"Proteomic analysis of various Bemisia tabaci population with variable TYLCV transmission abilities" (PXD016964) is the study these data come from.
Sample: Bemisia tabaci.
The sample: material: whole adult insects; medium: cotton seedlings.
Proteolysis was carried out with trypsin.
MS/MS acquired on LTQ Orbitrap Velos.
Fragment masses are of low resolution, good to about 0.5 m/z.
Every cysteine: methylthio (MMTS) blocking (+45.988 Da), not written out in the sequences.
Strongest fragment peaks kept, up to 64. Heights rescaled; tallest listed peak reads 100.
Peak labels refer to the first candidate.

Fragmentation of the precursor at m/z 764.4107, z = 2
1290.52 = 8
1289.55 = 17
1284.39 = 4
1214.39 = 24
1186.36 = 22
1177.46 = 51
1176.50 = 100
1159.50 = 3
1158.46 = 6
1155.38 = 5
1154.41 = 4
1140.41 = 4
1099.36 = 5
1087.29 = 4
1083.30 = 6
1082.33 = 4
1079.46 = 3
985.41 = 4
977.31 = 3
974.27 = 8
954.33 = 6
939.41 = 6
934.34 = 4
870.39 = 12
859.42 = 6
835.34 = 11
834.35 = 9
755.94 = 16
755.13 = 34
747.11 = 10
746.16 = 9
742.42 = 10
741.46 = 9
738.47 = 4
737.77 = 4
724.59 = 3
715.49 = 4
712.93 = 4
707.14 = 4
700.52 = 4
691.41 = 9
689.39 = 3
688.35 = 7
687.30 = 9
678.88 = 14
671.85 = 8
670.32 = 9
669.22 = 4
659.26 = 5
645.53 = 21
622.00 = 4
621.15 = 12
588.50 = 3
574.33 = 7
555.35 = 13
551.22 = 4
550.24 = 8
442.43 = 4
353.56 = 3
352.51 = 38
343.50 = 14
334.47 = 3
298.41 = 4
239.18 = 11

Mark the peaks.
239.18 b2, 352.51 b3, 353.56 b3 M+1, 574.33 y5, 645.53 y12^2, 669.22 b6, 691.41 b13^2, 742.42 y7-18, 755.13 p-18^2, 859.42 y8, 954.33 b9, 1079.46 y10, 1140.41 b11, 1158.46 y11-18, 1176.50 y11, 1177.46 y11 M+1, 1289.55 y12, 1290.52 y12 M+1

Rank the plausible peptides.
THLPGYVADADKLK [near certain]

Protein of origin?
Peroxiredoxin-5 (BEMITA_LOCUS13945, A0A9P0AQ96), residues 101 to 114.

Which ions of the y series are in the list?
y5, y8, y10, y11 and y12.

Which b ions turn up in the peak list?
b2, b3, b6, b9, b11 and b13.